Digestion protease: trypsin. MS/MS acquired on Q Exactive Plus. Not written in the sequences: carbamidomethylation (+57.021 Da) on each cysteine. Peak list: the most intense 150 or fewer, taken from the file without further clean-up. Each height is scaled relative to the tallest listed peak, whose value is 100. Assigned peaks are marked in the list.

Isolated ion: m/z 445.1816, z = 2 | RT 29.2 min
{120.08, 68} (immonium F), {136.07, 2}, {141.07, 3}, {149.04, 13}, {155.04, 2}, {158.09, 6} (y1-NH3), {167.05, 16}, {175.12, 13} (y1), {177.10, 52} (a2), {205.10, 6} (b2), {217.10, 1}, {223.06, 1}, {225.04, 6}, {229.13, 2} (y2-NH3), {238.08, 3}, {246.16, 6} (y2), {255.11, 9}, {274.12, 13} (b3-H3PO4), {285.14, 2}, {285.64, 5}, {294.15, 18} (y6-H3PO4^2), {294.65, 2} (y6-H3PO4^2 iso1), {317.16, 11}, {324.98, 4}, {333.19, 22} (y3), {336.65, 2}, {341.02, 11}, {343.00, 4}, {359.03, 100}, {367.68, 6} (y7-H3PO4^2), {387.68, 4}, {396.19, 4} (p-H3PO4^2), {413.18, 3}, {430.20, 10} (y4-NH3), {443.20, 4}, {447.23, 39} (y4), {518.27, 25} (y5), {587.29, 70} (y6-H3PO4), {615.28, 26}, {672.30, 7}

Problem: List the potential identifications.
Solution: GFS(+79.97)ANSAR - 99%

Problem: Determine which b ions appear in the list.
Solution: b2.

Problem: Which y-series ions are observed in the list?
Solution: y1, y2, y3, y4 and y5.

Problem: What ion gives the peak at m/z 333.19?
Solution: m/z: 333.19 | Ion: y3 | Description: the last 3 residues (SAR), charge 1+